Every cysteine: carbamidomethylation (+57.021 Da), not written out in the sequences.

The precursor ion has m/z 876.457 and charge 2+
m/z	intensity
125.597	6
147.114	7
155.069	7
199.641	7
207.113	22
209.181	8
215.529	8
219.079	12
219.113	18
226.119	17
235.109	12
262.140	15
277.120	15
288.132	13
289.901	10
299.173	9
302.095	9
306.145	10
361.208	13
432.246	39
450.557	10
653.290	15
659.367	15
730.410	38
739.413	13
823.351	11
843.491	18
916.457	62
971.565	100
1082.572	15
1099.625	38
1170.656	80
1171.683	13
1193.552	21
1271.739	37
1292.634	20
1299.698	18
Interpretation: FASFEAQGALANIAVDK
Certainty: secure, 99%
PTMs: none; Matched intensity: 65%; Bonds covered: 13 of 16
Interpreted peaks: y1 = 147.114, int. SF-CO = 207.113, b2 = 219.113, int. SF = 235.109, y2 = 262.140, int. FE = 277.120, b3-H2O = 288.132, int. LAN = 299.173, b3 = 306.145, y3 = 361.208, y4 = 432.246, b6 = 653.290, y6 = 659.367, y7 = 730.410, y8 = 843.491, y10 = 971.565, y11-NH3 = 1082.572, y11 = 1099.625, y12 = 1170.656, y13 = 1299.698

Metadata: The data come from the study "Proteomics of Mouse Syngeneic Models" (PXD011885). Sample from Mus musculus. Lysis in 100 mM sodium carbonate; 20,000 g pellet as membrane fraction solubilised in RIPA; FASP digestion with trypsin/LysC; nano-LC C18 EASY-Spray column on Q Exactive, label-free (LFQ). Conditions of this sample: strain: A20; tumor type: B cell lymphoma; extract: membrane-enriched fraction. Peptides were generated by digestion with trypsin. Spectra were recorded on Q Exactive using HCD fragmentation.